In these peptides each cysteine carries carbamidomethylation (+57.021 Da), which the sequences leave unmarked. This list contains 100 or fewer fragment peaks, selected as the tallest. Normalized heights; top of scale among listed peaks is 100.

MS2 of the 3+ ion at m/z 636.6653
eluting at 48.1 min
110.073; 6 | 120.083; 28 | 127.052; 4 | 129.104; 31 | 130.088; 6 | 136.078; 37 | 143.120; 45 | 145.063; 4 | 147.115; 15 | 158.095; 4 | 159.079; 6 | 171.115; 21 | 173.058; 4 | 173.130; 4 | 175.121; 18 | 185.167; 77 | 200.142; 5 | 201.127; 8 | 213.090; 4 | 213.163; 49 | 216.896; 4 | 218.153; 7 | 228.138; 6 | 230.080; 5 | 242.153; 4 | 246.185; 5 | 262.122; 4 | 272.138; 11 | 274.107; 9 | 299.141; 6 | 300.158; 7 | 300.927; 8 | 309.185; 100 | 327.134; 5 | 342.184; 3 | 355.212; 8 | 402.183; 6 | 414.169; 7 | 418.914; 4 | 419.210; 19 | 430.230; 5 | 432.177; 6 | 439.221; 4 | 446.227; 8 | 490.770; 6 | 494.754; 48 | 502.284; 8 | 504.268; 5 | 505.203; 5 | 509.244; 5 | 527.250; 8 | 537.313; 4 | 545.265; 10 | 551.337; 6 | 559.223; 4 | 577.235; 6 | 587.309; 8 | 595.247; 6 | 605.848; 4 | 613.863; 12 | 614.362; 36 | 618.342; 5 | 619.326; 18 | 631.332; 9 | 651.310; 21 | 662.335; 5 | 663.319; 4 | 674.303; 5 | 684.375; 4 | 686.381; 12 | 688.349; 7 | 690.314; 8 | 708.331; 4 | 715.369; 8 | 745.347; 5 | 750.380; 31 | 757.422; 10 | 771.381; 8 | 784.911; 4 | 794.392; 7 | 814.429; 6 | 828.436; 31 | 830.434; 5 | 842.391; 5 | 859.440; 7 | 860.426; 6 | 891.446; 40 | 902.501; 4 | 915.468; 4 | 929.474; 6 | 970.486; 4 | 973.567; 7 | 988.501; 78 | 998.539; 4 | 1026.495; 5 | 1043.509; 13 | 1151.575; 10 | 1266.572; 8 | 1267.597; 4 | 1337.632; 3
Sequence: LVIGTSADYPPYEFHAK, probability 99%
Modified residues: none; Formula: C90H130N20O26; Monoisotopic mass: 1906.9465 Da; Mass error: +14.4 ppm; Backbone bonds with an ion: 11 of 16
Peak labels: 988.50 [y8] | 185.17 [a2] | 213.16 [b2] | 494.75 [y8 2+] | 891.45 [y7] | 136.08 [imm. Y] | 129.10 [y1-H2O] | 120.08 [imm. F] | 147.12 [y1] | 757.42 [b8] | 1151.58 [y9] | 274.11 [internal SAD] | 631.33 [y5] | 201.13 [y2-NH3] | 446.23 [y7 2+] | 355.21 [y3] | 502.28 [y4] | 218.15 [y2] | 794.39 [y6] | 130.09 [y1-NH3] | 110.07 [imm. H] | 200.14 [y2-H2O] | 674.30 [internal PYEFH] | 970.49 [y8-H2O] | 1337.63 [y11]

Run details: Cells lysed in 8 M urea by bead beating, reduced (DTT), alkylated (chloroacetamide), trypsin digested, desalted; nanoLC C18 50 min gradient on Q Exactive HF-X, DDA, HCD, positive mode, label-free quantification. Sample details: material: bacterial cells; medium: meat simulation medium; time: exponential growth phase. Proteins were subjected to digestion with trypsin. Setup: Q Exactive HF-X, HCD.